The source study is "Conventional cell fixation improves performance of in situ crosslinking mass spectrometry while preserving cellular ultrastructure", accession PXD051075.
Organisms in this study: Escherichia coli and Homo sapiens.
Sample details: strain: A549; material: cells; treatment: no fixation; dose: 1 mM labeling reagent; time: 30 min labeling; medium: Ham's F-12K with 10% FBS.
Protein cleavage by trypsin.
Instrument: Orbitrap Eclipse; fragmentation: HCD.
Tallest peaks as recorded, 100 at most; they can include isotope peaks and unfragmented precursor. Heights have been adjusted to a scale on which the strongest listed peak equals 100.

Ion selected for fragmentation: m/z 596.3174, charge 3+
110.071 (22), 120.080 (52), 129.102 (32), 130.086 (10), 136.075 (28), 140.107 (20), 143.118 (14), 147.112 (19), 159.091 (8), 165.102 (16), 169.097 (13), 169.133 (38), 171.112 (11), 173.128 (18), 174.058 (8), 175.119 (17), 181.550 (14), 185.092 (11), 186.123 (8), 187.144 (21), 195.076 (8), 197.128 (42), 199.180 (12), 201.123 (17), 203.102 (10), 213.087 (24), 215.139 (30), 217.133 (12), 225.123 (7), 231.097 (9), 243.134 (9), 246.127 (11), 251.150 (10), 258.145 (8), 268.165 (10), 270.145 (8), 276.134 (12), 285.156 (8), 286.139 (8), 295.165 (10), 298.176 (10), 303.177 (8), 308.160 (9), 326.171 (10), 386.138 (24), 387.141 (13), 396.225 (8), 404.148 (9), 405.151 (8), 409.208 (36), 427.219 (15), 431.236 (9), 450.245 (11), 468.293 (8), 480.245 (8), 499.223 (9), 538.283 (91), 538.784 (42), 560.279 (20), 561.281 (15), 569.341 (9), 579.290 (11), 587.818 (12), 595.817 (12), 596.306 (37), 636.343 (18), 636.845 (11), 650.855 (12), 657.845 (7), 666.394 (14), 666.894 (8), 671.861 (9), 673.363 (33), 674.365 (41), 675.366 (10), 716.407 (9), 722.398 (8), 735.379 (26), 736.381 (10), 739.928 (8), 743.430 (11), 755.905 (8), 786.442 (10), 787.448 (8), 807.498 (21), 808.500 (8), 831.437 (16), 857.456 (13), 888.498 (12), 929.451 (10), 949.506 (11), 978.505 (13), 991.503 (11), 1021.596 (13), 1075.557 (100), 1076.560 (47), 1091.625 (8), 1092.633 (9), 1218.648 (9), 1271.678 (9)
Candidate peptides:
1. ETITAPVPFDFTHK[Propionyl]K, probability 0.90
Monoisotopic mass: 1785.9301 Da
Precursor mass error: +0.1 ppm
Source protein: Elongation factor G, mitochondrial (GFM1, Q96RP9)
Position in protein: 527-541
Protein's organism: Homo sapiens
Observed mass: 1785.930 Da
Stretches of unproven order: E1-T2, I3-T4, H13-K14
Assigned peaks:
y1 147.11
y3 468.29
y4 569.34
y5 716.41
y6 831.44
y7 978.51
y8 1075.56
y8++ 538.28
y9++ 587.82
y10 1271.68
y10++ 636.34
y11++ 671.86
b2 231.10
y1-H2O 129.10
y1-NH3 130.09
b2-H2O 213.09
b3-H2O 326.17
b4-H2O 427.22
a2 203.10
internal APV 268.17
internal TAP 270.15
imm H 110.07
imm F 120.08
y8++ isotope 538.78
y10++ isotope 636.85
y8 isotope 1076.56